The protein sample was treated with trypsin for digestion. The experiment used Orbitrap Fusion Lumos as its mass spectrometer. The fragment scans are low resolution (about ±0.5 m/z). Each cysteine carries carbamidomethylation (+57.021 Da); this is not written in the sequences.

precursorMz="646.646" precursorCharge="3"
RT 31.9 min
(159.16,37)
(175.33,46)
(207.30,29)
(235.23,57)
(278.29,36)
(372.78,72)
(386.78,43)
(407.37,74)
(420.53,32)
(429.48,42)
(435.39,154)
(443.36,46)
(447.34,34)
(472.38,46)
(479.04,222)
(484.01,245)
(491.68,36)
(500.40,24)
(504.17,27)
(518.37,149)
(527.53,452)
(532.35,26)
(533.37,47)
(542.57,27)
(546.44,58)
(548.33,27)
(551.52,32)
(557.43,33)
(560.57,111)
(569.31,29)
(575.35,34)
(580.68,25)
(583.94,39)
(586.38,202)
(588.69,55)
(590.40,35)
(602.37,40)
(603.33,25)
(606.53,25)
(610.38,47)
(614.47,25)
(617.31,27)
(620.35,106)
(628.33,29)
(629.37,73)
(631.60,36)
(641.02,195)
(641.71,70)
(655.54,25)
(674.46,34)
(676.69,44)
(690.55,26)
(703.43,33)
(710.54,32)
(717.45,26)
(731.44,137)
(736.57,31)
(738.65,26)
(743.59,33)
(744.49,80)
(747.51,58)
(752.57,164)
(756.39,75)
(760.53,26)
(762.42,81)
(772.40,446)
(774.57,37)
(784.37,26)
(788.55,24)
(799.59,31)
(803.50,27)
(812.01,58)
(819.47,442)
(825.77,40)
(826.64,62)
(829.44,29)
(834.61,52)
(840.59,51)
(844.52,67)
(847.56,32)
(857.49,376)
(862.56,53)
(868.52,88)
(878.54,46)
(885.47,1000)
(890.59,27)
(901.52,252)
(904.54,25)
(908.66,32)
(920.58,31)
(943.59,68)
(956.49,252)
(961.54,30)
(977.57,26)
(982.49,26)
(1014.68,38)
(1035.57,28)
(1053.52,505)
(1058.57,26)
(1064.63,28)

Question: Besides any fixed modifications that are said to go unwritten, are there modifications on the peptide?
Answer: No, none to report.

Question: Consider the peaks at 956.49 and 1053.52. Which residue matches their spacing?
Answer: Measured gap 97.03 versus residue mass 97.05: a match to proline (P).

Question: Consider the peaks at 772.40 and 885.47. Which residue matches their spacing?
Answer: The separation is 113.07, consistent with leucine or isoleucine (L/I) at residue mass 113.08.

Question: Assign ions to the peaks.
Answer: 159.16 -> immonium W | 435.39 -> y3 | 479.04 -> y8 2+ | 518.37 -> y9-H2O 2+ | 527.53 -> y9 2+ | 532.35 -> y4-H2O | 560.57 -> b9 2+ | 569.31 -> b5-NH3 | 586.38 -> b5 | 629.37 -> y5-H2O | 641.02 -> precursor-H2O 3+ | 744.49 -> y6-H2O or a6 | 752.57 -> b13 2+ | 762.42 -> y6 | 772.40 -> b6 | 819.47 -> y7 | 857.49 -> a7 | 868.52 -> b7-NH3 | 885.47 -> b7 | 956.49 -> y8 | 982.49 -> b8 | 1053.52 -> y9

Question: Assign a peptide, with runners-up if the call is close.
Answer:
1) NREGEWLPHGDPDFLR (confidence 0.99)

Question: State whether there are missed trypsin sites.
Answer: 1 found, after R2.

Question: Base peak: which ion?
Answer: The ion b7 accounts for m/z 885.47: the first 7 residues (NREGEWL), charge 1+.

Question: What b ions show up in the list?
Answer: b5, b6, b7, b8, b9 and b13.

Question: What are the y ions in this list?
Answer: y3, y6, y7, y8 and y9.